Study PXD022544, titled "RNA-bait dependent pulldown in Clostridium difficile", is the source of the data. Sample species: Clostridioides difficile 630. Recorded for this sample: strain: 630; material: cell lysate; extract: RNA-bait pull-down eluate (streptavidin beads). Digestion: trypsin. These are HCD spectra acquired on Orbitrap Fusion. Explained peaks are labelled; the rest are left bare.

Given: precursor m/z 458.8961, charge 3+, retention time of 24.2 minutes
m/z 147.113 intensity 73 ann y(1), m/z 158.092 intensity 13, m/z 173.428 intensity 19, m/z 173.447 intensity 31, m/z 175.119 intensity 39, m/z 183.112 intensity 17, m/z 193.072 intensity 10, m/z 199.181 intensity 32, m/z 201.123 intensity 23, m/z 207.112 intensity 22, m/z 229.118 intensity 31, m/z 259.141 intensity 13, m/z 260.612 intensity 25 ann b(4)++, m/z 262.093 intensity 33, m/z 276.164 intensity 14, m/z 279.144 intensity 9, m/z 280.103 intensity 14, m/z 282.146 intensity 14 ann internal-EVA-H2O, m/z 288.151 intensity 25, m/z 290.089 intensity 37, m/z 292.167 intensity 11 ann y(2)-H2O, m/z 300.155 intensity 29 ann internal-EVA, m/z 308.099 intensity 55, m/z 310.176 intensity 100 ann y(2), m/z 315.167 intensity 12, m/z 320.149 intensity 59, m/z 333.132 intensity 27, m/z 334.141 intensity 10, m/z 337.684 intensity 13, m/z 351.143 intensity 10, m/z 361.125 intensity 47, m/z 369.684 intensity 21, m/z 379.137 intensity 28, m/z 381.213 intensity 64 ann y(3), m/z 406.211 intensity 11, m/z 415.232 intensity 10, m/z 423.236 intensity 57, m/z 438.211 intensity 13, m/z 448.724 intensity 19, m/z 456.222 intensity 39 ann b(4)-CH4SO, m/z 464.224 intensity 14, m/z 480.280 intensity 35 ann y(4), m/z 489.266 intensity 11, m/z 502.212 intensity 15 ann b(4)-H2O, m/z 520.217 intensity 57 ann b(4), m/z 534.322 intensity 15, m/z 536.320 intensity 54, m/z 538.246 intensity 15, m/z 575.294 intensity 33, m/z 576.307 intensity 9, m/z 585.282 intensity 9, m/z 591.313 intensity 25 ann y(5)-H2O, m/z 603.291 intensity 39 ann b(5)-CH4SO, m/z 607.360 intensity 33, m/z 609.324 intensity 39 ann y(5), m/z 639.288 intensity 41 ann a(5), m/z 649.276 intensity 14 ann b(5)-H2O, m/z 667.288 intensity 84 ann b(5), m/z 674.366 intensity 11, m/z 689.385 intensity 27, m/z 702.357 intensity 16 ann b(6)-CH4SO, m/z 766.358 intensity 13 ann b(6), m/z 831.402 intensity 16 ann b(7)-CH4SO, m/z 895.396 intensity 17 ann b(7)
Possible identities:
1. TM(ox)RDFVEVAYK [firm]
Elemental formula: C61H95N15O19S | Calculated mass: 1373.6649 Da | Precursor error: +1.1 ppm | Matched intensity: 43% | Bond coverage: 7 of 10 | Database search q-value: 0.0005 | Source protein: (R)-2-hydroxyisocaproyl-CoA dehydratase beta subunit (hadC, Q5U923) | Position in protein: 173-183 | Taxon: Clostridioides difficile | Observed mass: 1373.666 Da | Order not shown by the fragments: T1-D4